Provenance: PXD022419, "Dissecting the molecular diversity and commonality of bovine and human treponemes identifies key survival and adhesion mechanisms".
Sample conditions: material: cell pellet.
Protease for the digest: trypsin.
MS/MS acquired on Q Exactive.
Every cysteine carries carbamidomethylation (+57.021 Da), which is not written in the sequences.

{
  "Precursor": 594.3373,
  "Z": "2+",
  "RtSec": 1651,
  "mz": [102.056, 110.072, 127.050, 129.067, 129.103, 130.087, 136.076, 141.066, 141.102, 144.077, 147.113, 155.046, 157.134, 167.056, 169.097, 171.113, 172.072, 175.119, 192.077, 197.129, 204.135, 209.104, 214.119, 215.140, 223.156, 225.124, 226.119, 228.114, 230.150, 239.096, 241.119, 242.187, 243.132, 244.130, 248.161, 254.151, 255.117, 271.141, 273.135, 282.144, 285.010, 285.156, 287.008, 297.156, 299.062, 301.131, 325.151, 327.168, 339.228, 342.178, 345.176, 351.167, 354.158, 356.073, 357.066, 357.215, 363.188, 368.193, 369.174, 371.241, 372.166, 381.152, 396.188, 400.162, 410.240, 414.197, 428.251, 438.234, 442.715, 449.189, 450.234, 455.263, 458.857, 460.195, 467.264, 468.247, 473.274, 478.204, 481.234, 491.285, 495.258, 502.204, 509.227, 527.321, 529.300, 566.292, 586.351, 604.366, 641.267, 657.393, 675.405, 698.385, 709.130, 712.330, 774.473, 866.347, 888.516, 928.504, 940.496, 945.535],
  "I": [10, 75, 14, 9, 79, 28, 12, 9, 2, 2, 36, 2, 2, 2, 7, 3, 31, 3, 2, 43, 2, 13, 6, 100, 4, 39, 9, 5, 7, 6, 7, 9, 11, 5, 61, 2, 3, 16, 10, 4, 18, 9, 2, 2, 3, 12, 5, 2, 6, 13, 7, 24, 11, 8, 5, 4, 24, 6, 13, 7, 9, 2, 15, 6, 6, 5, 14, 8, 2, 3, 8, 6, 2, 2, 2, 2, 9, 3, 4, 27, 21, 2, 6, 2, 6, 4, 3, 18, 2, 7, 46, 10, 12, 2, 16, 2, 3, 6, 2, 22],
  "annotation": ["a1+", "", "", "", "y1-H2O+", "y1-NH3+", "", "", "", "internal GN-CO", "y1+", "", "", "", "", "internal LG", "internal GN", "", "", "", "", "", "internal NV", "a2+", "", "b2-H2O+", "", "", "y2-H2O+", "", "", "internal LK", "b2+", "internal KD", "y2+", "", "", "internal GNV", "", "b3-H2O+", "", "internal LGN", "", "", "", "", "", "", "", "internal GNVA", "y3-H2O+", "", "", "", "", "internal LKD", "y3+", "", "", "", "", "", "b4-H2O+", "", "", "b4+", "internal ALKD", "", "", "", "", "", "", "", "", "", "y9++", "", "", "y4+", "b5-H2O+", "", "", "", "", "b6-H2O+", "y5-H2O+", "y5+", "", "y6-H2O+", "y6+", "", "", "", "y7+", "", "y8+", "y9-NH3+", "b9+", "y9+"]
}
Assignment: ELGNVALKDTK
Reliability: 0.99
Modifications: none; Molecular formula: C51H90N14O18; Backbone bonds with an ion: 9 of 10; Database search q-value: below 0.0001; Order not fixed by the main ion series: E1-L2